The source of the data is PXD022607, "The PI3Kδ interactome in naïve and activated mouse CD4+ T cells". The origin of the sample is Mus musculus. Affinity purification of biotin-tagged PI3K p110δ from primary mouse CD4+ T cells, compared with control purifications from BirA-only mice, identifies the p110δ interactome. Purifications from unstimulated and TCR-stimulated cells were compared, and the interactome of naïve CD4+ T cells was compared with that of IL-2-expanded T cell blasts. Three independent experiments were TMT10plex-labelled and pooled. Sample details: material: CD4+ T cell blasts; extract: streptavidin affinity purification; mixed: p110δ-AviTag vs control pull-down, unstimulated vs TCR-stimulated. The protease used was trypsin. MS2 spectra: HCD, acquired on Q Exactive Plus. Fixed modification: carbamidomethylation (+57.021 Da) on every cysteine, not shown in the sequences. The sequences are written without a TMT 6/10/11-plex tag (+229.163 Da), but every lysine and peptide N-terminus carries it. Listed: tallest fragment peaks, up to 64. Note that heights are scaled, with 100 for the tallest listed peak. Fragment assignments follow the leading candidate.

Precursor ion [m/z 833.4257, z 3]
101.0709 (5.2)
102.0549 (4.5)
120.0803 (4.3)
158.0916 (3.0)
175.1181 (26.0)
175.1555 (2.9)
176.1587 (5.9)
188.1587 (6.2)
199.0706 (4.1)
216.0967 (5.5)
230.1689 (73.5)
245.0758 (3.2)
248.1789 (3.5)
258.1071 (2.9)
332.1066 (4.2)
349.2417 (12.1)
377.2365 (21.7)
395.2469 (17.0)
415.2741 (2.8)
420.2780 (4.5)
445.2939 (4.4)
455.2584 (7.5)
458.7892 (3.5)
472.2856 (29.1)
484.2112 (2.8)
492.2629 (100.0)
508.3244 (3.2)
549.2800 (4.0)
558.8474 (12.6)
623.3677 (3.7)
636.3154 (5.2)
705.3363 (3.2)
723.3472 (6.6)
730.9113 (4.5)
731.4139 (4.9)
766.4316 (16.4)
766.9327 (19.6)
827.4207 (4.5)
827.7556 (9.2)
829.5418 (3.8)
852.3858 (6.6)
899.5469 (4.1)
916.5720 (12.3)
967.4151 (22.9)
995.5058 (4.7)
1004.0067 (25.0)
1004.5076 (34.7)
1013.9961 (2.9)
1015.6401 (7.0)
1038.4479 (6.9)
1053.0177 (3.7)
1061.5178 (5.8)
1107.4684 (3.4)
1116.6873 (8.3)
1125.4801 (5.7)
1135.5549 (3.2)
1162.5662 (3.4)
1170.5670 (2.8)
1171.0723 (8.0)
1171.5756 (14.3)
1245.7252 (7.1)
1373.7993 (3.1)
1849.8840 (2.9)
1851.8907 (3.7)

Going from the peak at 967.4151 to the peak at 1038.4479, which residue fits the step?
gap=71.0328; residue=alanine (A); residue mass=71.0371

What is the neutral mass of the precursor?
2497.255 Da, from (m/z − 1.00728) × 3.

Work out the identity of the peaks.
y1 = 175.1181, y4 = 472.2856, y5 = 829.5418, y5(2+) = 415.2741, y6 = 916.5720, y6(2+) = 458.7892, y7 = 1015.6401, y7(2+) = 508.3244, y8 = 1116.6873, y8(2+) = 558.8474, y9 = 1245.7252, y9(2+) = 623.3677, y10 = 1373.7993, y11(2+) = 730.9113, y12(2+) = 766.4316, y17(2+) = 1004.0067, y18(2+) = 1061.5178, b1 = 377.2365, b2 = 492.2629, b3 = 549.2800, b4 = 636.3154, b5 = 723.3472, b6 = 852.3858, b7 = 967.4151, b8 = 1038.4479, b9 = 1125.4801, b15(2+) = 1013.9961, y1-17 = 158.0916, y4-17 = 455.2584, y6-17 = 899.5469, b5-18 = 705.3363, b9-18 = 1107.4684, a1 = 349.2417, precursor-18(3+) = 827.4207, precursor-17(3+) = 827.7556, int SQ = 216.0967, int ED = 245.0758, int QE = 258.1071, int SED = 332.1066, int SK = 445.2939, immonium Q = 101.0709, immonium E = 102.0549, immonium F = 120.0803, cleaved tag = 230.1689, y11(2+) iso1 = 731.4139, y12(2+) iso1 = 766.9327, y17(2+) iso1 = 1004.5076

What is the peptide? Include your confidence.
FN[+0.9840]GSSEDASQETVSKPSLR (confidence 0.99)